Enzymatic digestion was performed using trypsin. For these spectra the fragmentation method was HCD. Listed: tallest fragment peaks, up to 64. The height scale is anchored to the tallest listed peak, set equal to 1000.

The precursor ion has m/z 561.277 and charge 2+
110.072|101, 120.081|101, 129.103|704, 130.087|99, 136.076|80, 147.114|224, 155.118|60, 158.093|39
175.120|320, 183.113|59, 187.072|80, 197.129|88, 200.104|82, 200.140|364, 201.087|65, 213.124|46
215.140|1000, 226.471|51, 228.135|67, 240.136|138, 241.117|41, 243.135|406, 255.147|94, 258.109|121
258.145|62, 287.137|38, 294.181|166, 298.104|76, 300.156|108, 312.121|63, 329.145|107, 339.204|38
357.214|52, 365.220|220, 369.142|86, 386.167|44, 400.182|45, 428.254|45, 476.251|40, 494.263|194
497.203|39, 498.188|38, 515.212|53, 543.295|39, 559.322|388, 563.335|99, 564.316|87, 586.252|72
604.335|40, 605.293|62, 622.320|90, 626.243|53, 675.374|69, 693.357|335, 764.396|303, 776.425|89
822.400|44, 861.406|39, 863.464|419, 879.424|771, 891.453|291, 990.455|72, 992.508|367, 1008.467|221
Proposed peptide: LEGEAQEAFK
ID confidence: almost certain, 99%
Could also be: nothing close
Matched intensity: 55% | Precursor neutral mass: 1120.539 Da | Residues the ladder does not order: none
Assignments:
147.114	y_1
294.181	y_2
365.220	y_3
494.263	y_4
622.320	y_5
693.357	y_6
822.400	y_7
879.424	y_8
1008.467	y_9
243.135	b_2
300.156	b_3
129.103	y_1-H2O
130.087	y_1-NH3
476.251	y_4-H2O
605.293	y_5-NH3
861.406	y_8-H2O
990.455	y_9-H2O
215.140	a_2
187.072	int EG
200.104	int AQ
201.087	int EA
258.109	int QE
329.145	int EAQ
386.167	int GEAQ
400.182	int AQEA
120.081	imm(F)